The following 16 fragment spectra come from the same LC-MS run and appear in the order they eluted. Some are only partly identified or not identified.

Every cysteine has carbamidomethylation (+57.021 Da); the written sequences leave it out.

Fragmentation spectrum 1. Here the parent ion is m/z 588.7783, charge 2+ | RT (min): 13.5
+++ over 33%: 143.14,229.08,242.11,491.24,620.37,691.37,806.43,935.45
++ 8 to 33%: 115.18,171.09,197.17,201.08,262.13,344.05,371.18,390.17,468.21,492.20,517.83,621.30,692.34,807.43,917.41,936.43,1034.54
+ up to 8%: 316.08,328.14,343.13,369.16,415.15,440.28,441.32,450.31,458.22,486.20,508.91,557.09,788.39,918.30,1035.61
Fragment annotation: y2 262.13 | y3 390.17 | y4 491.24 | y5 620.37 | y6 691.37 | y7 806.43 | y8 935.45 | y9 1034.54 | y9++ 517.83 | b2 143.14 | b3 242.11 | b4 371.18 | b5 486.20 | y7-H2O 788.39 | y8-H2O 917.41 | y9-H2O++ 508.91 | a2 115.18 | a4 343.13 | a5 458.22 | b5-H2O or y8++ 468.21 | y4 iso1 492.20 | y5 iso1 621.30 | y6 iso1 692.34 | y7 iso1 807.43 | y8-H2O iso1 918.30 | y8 iso1 936.43 | y9 iso1 1035.61
Rank 1: AAVEDAETQSR
Confidence: 99%
Formula: C46H77N15O21
Calculated monoisotopic mass: 1175.5418 Da
Bond coverage: 8 of 10
Order taken from the database: S10-R11

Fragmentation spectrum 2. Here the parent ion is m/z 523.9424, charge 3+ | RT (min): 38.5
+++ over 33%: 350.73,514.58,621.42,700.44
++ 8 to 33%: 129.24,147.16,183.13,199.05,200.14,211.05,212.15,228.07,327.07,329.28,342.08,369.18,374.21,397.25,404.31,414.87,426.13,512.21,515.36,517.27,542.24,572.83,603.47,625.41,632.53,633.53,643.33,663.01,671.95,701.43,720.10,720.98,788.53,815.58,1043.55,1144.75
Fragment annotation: y1 147.16 | y3 374.21 | y5 603.47 | y6 700.44 | y6++ 350.73 | y7 815.58 | y9 1043.55 | y10 1144.75 | y10++ 572.83 | y11++ 621.42 | y11+++ 414.87 | y12++ 671.95 | b2 228.07 | b3 329.28 | b4 426.13 | y1-H2O 129.24 | y12-H2O++ 663.01 | y13-H2O++ 720.10 | b2-NH3 211.05 | b6-NH3 625.41 | b7-H2O++ 369.18 | y6 iso1 701.43
Rank 1: LNTPTDLDPNDVKK
Confidence: 99%
Formula: C67H112N18O25
Calculated monoisotopic mass: 1568.8046 Da
Bond coverage: 9 of 13
Order taken from the database: L1-N2, D6-L7, N10-D11, V12-K13

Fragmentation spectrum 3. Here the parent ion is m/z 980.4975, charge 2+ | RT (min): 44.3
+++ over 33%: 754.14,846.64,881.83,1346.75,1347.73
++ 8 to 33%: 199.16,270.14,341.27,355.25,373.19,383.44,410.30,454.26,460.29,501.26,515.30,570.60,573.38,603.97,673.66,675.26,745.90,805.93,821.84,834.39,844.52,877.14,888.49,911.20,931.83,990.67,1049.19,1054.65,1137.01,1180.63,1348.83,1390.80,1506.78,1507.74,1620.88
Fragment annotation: y3 373.19 | y4 460.29 | y12 1346.75 | y13 1506.78 | y13++ 754.14 | y16++ 881.83 | b2 199.16 | b3 270.14 | b4 341.27 | b5 454.26 | b9 911.20 | y3-H2O 355.25 | y12 iso1 1347.73
Rank 1: VVAALCPAEGEQKFSPEK
Confidence: 90%
Formula: C86H138N22O28S
Calculated monoisotopic mass: 1958.9772 Da
Bond coverage: 8 of 17
Order taken from the database: P7-E9, G10-F14, P16-K18

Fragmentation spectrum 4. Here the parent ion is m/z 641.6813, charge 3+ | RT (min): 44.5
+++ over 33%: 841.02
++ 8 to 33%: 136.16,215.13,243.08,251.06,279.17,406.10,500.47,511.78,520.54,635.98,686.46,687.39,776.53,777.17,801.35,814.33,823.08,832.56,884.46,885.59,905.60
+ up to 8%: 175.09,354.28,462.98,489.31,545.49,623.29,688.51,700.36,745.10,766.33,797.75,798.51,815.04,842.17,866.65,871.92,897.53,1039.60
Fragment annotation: y1 175.09 | y4 500.47 | y4++ 251.06 | y6 686.46 | y7 814.33 | y9 1039.60 | y9++ 520.54 | y14++ 776.53 | y15++ 841.02 | y16++ 905.60 | b2 243.08 | b8 884.46 | y8-H2O++ 462.98 | b3-H2O 354.28 | b7-NH3 766.33 | a2 or b4++ 215.13 | prec-H2O+++ 635.98 | y6 iso1 687.39 | b8 iso1 885.59
Rank 1: LEEGRTPTPQQGEVLLR
Confidence: 99%
Formula: C82H139N25O28
Calculated monoisotopic mass: 1922.0221 Da
Bond coverage: 8 of 16
Order taken from the database: G4-T8, P9-Q10, G12-E13, V14-L16

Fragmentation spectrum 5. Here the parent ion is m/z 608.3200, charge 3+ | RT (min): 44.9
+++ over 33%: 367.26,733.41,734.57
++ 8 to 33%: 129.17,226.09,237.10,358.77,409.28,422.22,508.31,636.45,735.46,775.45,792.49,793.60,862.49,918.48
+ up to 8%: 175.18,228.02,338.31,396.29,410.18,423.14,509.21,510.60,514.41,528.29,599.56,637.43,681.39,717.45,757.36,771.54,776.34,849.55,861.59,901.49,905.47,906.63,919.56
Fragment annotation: y1 175.18 | y2 338.31 | y3 409.28 | y4 508.31 | y5 636.45 | y6 733.41 | y6++ 367.26 | y8 918.48 | b7 792.49 | b8 905.47 | y8-NH3 901.49 | b7-NH3 775.45 | a2 237.10 | y3 iso1 410.18 | y4 iso1 509.21 | y6 iso1 734.57 | b7-NH3 iso1 776.34 | b7 iso1 793.60 | y8 iso1 919.56
Rank 1: TYKVDANIGQPQVAYR
Confidence: 99%
Formula: C81H127N23O25
Calculated monoisotopic mass: 1821.9373 Da
Bond coverage: 8 of 15
Order taken from the database: T1-N7, G9-Q10

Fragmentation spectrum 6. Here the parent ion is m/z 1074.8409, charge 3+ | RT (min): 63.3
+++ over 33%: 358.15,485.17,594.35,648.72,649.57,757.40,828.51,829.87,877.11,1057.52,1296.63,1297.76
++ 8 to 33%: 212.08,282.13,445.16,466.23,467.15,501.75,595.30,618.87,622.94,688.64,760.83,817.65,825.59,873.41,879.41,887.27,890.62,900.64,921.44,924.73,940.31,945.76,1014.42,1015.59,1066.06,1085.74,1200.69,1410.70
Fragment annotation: y3 466.23 | y5 594.35 | y6 757.40 | y7 828.51 | y9 1014.42 | y12 1296.63 | y13 1410.70 | y5 iso1 595.30 | y12 iso1 1297.76
Rank 1: ELPSPYSANVQGAQPTTANPNADAAYGAYQR
Confidence: 90%
Formula: C139H208N40O49
Calculated monoisotopic mass: 3221.5014 Da
Bond coverage: 7 of 30
Order taken from the database: E1-A18, P20-A22, D23-A24, G27-A28, Y29-R31

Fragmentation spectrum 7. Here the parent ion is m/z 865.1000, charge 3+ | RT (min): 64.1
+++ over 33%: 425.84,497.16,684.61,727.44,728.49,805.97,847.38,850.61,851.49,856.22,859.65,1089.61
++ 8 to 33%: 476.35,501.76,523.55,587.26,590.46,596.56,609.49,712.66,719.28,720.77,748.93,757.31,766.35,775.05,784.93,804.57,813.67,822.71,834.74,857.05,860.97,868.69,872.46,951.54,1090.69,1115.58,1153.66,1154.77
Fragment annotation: y4 497.16 | y7 850.61 | y7++ 425.84 | y8 951.54 | y8++ 476.35 | y10++ 590.46 | y12++ 720.77 | b6 596.56 | b7 727.44 | b11 1153.66 | b16++ 872.46 | b7 iso1 728.49 | y7 iso1 851.49 | b11 iso1 1154.77
Rank 1: RGPLTAMPDTLCTDLTPQQPQPR
Confidence: 90%
Formula: C109H181N33O36S2
Calculated monoisotopic mass: 2592.2788 Da
Bond coverage: 7 of 22
Order taken from the database: R1-A6, P8-L11, C12-T13, D14-L15, P17-Q19, P20-R23

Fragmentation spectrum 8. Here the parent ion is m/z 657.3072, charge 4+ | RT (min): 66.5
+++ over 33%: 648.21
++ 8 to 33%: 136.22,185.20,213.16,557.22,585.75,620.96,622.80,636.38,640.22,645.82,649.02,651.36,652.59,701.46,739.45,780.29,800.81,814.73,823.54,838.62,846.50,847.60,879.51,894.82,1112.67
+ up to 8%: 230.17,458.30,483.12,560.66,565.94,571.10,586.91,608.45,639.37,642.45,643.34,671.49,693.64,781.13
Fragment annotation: y6 636.38 | b3 230.17 | b15++ 739.45 | b17++ 846.50 | b7-H2O 648.21 | y23+++ or y16-H2O++ 823.54 | b7-H2O iso1 649.02
Rank 1: TGAGLHEHCGVDAGDVDIWMGTLSK
Confidence: 90%
Formula: C111H172N32O38S2
Calculated monoisotopic mass: 2625.1952 Da
Bond coverage: 4 of 24
Order taken from the database: T1-A3, G4-D15, V16-D17, I18-W19, M20-K25

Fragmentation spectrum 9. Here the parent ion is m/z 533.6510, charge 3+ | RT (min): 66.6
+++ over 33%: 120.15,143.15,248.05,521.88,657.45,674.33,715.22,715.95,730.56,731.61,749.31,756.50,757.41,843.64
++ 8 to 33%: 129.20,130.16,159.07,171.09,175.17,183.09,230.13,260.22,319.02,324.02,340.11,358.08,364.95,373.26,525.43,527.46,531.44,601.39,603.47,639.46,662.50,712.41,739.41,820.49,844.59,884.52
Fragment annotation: y2 260.22 | y3 373.26 | y5 601.39 | y6 730.56 | y7 843.64 | y12++ 715.22 | b2 171.09 | b6 657.45 | b7 756.50 | y1-H2O 129.20 | y1-NH3 130.16 | y6-H2O 712.41 | b6-H2O 639.46 | a2 143.15 | y6 iso1 731.61 | b7 iso1 757.41 | y7 iso1 844.59
Rank 1: GLTKEQVIEEVLLK
Confidence: 99%
Formula: C72H127N17O23
Calculated monoisotopic mass: 1597.9291 Da
Bond coverage: 7 of 13
Order taken from the database: G1-L2, T3-Q6, E10-V11, L13-K14

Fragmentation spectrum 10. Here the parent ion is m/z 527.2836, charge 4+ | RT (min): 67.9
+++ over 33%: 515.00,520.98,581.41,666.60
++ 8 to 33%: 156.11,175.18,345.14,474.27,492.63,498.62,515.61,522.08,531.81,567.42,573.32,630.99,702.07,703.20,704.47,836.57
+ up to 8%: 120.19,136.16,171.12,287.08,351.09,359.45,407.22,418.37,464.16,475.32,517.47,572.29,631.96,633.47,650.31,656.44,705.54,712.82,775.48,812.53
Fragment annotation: y1 175.18 | y3 345.14 | y4 474.27 | y5 573.32 | y6 704.47 | y7 775.48 | b7 836.57 | b9++ 531.81 | b10++ 581.41 | b11++ 630.99 | b12++ 666.60 | b13++ 702.07 | b10-H2O++ 572.29 | y4 iso1 475.32 | y6 iso1 705.54
Rank 1: HLSNRVEPEVVAAMVEAVR
Confidence: 99%
Formula: C90H152N28O28S
Calculated monoisotopic mass: 2105.1052 Da
Bond coverage: 10 of 18
Order taken from the database: H1-E7, P8-E9, A17-V18

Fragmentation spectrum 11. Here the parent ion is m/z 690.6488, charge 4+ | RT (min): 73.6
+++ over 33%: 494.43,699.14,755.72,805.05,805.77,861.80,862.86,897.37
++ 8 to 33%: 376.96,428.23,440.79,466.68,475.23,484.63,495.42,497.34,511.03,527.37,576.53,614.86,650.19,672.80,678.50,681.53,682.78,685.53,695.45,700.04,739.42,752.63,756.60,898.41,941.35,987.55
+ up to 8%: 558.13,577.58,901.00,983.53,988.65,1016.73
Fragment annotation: y12++ 699.14 | y14++ 805.05 | y15++ 861.80 | y16++ 897.37 | b4 428.23 | b5 527.37 | b7 695.45 | b8 752.63 | b8++ 376.96 | b9++ 440.79 | b10++ 484.63 | b12++ 576.53 | b14++ 682.78 | b7-NH3 678.50 | b21+++ or y21-H2O+++ 739.42 | y7 or y13++ 755.72
Rank 1: GRVDVPAGQSALVLPQRPYLPLGSLR
Confidence: 99%
Formula: C124H207N37O34
Calculated monoisotopic mass: 2758.5606 Da
Bond coverage: 9 of 25
Order taken from the database: G1-D4, P6-A7, V13-L14, P15-R26

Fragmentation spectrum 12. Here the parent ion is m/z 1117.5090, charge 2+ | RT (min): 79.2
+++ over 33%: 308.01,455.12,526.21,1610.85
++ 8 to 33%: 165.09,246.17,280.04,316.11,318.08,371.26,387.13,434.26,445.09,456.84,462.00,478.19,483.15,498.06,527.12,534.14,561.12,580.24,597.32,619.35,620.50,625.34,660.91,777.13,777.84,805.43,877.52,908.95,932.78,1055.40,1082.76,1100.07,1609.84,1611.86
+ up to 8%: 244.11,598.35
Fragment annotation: y2 246.17 | y5 619.35 | y13 1609.84 | y13++ 805.43 | b2 308.01 | b3 455.12 | b4 526.21 | b5 625.34 | a2 280.04 | a5 597.32 | b4 iso1 527.12
Rank 1: M(+15.99)CFAVPCEEYVVNPIYAR
Confidence: 90%
Formula: C99H148N24O29S3
Calculated monoisotopic mass: 2233.0006 Da
Bond coverage: 6 of 17
Order taken from the database: M1-C2, P6-N13, P14-Y16, A17-R18

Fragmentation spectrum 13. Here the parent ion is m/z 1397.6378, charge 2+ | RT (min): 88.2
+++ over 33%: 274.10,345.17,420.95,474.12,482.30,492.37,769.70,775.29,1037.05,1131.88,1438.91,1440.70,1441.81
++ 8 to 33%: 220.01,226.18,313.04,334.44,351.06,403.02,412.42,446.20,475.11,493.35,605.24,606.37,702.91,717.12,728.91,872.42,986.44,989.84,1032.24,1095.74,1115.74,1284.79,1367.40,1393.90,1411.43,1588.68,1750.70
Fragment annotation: y4 482.30 | y7 872.42 | y9 1115.74 | y12 1440.70 | y14 1750.70 | y19++ 1095.74 | b6 605.24 | y12 iso1 1441.81
Rank 1: ISDAFAPGATIYFPVEQDCTEGSYR
Confidence: 90%
Formula: C124H180N30O42S
Calculated monoisotopic mass: 2793.2592 Da
Bond coverage: 6 of 24
Order taken from the database: I1-A6, P7-I11, Y12-F13, P14-E16, Q17-D18, C19-E21, G22-R25

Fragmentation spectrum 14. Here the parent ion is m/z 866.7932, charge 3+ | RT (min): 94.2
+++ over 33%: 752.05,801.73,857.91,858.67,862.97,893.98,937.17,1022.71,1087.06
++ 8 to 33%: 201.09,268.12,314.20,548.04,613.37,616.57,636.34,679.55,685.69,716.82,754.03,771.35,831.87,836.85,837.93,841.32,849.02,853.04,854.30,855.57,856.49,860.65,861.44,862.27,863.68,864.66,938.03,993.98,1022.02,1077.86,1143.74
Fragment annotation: y12++ 716.82 | y13++ 752.05 | y14++ 801.73 | y15++ 857.91 | y17++ 937.17 | y18++ 993.98 | y19++ 1022.02 | y20++ 1087.06 | b2 201.09 | b3 314.20 | b6 613.37 | y15-H2O++ 849.02
Rank 1: EAIIEGLSALVAPESLVTTEDERR
Confidence: 90%
Formula: C111H188N30O41
Calculated monoisotopic mass: 2597.3548 Da
Bond coverage: 10 of 23
Order taken from the database: E1-A2, S8-A9, P13-R24

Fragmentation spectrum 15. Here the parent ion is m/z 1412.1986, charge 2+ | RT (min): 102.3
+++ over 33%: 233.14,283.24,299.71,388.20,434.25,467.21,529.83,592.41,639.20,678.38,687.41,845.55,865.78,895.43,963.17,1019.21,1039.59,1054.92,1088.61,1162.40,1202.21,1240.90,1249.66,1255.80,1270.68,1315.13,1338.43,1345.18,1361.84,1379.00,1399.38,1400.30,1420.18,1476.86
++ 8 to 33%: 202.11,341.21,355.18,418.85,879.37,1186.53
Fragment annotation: y4 388.20 | y8 879.37 | y11 1186.53 | b8 639.20 | b6-H2O 467.21 | b9-H2O 678.38
Rank 1: ELGGAGGPGANPEQLFAAGYSACFIGALK
Confidence: 60%
Alternative assignments: other (confidence 40%)

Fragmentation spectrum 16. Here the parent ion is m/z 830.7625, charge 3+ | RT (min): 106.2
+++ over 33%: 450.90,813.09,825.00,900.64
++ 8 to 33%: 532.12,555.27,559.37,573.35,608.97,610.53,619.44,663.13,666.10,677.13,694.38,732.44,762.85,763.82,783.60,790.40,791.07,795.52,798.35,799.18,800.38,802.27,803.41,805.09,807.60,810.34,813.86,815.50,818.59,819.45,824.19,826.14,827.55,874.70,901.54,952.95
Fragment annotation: y5 619.44 | y6 732.44 | y7 803.41 | y8 900.64 | y8++ 450.90 | prec-H2O+++ 825.00
Rank 1: SGVPYANFTPSIAADVPALMELAR
Confidence: 90%
Formula: C112H176N28O34S
Calculated monoisotopic mass: 2489.2624 Da
Bond coverage: 4 of 23
Order taken from the database: S1-V16, M20-R24

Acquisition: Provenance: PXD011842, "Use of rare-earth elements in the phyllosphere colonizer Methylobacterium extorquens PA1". Taxon: Methylorubrum extorquens PA1. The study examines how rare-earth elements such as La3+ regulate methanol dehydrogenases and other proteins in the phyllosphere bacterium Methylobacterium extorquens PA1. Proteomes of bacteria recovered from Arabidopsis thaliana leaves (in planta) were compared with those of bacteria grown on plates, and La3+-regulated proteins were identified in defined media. Recorded for this sample: strain: PA1; material: bacterial cells; setting: in planta (Arabidopsis thaliana phyllosphere). enzyme=trypsin. The fragmentation method was HCD, and the measurements were made on Orbitrap Fusion. Expect fragment mass errors of up to 0.5 m/z.